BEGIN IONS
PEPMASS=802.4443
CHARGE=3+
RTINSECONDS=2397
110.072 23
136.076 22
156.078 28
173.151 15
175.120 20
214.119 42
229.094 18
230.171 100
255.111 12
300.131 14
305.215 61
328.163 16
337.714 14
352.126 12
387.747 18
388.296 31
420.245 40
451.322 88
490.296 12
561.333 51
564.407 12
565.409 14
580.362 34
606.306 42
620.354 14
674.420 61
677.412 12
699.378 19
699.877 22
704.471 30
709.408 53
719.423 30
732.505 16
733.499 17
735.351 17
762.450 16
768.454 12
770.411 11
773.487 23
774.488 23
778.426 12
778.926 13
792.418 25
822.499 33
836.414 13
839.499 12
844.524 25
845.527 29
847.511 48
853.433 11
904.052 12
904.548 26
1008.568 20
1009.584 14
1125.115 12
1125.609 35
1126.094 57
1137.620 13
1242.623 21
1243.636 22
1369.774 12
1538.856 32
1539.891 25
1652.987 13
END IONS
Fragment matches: 305.22 intact tag, 420.25 b1, 451.32 y1, 580.36 y2, 606.31 b3, 699.38 b7^2, 699.88 b7^2 13C, 709.41 y3, 735.35 b4, 778.43 internal-DETK(tmtpro), 792.42 b8^2, 822.50 y4, 1008.57 y5, 1137.62 y6
Possible peptides: {"(tmtpro)-DADETK(tmtpro)EWIEEK(tmtpro)": "confident"}
PTMs: a TMTpro tag on the N-terminus, a TMTpro tag on K6 and a TMTpro tag on K12
Formula: C88[13C]21H172N18[15N]6O35
Precursor mass error: +6.9 ppm
Protein's organism: Mus musculus
Observed mass: 2404.311 Da

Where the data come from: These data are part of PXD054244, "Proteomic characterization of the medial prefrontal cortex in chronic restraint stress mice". Biological source: Mus musculus. Sample conditions: material: medial prefrontal cortex. The digestion used trypsin. Instrument of acquisition: Orbitrap Fusion Lumos.